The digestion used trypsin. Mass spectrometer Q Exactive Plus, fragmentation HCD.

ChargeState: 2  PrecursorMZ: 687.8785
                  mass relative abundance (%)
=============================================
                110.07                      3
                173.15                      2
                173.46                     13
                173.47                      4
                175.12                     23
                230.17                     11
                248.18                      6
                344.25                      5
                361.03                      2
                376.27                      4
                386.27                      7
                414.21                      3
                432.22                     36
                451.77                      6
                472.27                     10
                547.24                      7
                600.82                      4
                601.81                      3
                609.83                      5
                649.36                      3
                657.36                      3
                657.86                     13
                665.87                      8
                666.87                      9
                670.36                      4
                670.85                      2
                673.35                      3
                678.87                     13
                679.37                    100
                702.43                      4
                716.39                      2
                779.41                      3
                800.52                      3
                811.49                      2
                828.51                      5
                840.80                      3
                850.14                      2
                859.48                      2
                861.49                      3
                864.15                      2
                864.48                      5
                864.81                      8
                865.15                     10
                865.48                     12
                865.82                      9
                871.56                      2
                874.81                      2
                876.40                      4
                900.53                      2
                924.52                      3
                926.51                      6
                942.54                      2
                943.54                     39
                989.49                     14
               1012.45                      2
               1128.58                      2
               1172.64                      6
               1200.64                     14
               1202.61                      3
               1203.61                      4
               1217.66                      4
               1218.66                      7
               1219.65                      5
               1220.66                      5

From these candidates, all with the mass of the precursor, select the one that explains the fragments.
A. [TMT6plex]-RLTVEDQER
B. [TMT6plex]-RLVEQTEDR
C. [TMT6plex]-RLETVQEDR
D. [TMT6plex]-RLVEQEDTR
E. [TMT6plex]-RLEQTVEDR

Option A, [TMT6plex]-RLTVEDQER. For the b and y ions, the match counts are 11 for A, 6 for B, 8 for C, 6 for D and 6 for E.

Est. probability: 0.98
Assigned peaks: y1 = 175.12, cleaved tag = 230.17, b1 = 386.27, y3-H2O = 414.21, y3 = 432.22, b6++ = 472.27, y4 = 547.24, b8++ = 600.82, prec-H2O++ = 678.87, prec-NH3++ = 679.37, a5 = 800.52, b5-NH3 = 811.49, b5 = 828.51, y7 = 876.40, b6-NH3 = 926.51, b6 = 943.54, y8 = 989.49, a8 = 1172.64, b8 = 1200.64